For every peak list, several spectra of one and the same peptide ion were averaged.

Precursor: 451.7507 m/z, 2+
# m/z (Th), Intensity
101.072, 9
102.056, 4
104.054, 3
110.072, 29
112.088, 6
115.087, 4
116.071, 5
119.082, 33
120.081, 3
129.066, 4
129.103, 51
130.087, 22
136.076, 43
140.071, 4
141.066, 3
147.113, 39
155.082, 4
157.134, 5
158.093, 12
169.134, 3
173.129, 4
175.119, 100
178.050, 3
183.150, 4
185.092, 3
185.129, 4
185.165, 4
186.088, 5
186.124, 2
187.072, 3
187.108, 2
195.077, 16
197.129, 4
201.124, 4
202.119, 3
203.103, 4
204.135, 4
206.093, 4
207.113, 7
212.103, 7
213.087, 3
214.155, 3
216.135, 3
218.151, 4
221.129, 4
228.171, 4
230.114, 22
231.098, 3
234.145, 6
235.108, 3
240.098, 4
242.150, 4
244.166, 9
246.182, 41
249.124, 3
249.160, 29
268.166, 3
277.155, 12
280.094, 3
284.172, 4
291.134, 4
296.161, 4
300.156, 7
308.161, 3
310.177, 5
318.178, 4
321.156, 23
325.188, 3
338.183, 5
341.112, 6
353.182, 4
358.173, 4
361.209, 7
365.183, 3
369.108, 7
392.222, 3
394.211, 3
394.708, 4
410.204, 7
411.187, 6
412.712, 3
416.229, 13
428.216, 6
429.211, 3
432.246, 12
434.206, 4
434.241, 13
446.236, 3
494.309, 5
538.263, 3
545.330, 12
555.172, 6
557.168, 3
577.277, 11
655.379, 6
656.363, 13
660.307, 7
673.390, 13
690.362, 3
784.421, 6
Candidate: TQQLADVK [99%]
Mods: none
Formula: C38H67N11O14
Calculated mass: 901.4869 Da
Share of listed intensity explained: 32%
Order not shown by the fragments: T1-Q2
Annotated peaks: 129.103 -> y1-H2O | 246.182 -> y2 | 147.113 -> y1 | 130.087 -> y1-NH3 | 230.114 -> b2 | 673.390 -> y6 | 656.363 -> y6-NH3 | 432.246 -> y4 | 545.330 -> y5 | 101.072 -> Q immonium | 212.103 -> b2-H2O | 361.209 -> y3 | 300.156 -> LAD internal | 655.379 -> y6-H2O | 784.421 -> y7-NH3 | 428.216 -> QLAD internal | 358.173 -> b3 | 228.171 -> y2-H2O | 213.087 -> b2-NH3 | 392.222 -> y7-H2O 2+ | 202.119 -> a2

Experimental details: The material is from Escherichia coli. Fragmentation: HCD.